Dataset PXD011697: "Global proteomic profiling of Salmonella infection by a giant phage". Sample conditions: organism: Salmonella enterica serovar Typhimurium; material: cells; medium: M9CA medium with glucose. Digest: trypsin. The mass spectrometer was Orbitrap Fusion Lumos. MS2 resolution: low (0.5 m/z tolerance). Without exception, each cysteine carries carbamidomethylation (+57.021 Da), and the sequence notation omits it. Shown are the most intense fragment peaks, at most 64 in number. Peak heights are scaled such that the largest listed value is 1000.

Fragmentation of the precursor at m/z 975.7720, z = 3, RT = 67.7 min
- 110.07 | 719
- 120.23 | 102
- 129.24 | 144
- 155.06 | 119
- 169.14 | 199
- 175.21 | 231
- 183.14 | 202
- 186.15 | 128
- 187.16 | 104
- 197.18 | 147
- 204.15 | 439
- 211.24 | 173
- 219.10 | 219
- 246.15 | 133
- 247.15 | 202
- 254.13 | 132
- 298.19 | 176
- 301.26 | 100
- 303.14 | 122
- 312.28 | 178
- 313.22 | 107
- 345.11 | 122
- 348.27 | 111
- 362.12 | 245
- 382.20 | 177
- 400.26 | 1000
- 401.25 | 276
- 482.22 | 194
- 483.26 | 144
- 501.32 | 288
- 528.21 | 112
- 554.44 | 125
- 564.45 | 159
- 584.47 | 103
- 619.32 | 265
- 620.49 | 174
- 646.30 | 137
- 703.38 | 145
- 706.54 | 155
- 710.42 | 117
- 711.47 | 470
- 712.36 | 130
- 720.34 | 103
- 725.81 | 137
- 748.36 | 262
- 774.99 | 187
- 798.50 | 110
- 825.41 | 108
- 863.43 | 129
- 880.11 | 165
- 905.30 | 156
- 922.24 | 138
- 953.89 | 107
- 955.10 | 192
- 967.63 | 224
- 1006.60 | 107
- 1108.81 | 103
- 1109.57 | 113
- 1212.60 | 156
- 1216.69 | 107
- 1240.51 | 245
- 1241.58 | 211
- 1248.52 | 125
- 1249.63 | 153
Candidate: M[Oxidation]VDFHGWMM[Oxidation]PLHYGSQLDEHHAVR
Probability: 55%
Other candidates: M[Oxidation]VDFHGWMM[Oxidation]PLHYGSQIDEHHAVR - 25%; M[Oxidation]VDFHGWM[Oxidation]MPLHYGSQIDEHHAVR - 15%
Precursor neutral mass: 2924.294 Da
Marked peaks for the first candidate: 175.21 (y1), 345.11 (y3), 482.22 (y4), 619.32 (y5), 748.36 (y6), 863.43 (y7), 1248.52 (y11), 706.54 (y12^2), 774.99 (y13^2), 880.11 (y15^2), 953.89 (y16^2), 247.15 (b2), 362.12 (b3), 646.30 (b5), 703.38 (b6), 584.47 (b9^2), 219.10 (a2), 110.07 (imm H)